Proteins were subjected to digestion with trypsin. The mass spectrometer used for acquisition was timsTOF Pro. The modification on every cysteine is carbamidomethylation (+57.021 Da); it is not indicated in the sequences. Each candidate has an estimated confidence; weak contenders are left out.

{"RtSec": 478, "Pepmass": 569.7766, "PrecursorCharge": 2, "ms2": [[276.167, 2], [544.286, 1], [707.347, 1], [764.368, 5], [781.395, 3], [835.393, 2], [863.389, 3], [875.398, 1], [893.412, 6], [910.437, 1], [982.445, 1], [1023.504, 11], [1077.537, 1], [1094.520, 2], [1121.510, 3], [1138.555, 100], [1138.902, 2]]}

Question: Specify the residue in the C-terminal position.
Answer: R (arginine).

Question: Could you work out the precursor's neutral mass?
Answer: The calculation (m/z − 1.00728) × 2 returns 1137.539 Da.

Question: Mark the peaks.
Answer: {"276.167": "y2", "781.395": "y6", "910.437": "y7", "863.389": "b7", "544.286": "y4-NH3", "707.347": "y5-NH3", "764.368": "y6-NH3", "893.412": "y7-NH3", "835.393": "a7", "1138.555": "p"}

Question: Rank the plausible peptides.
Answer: DLEGYRETR (almost certain)

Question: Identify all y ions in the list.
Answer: y2, y6 and y7.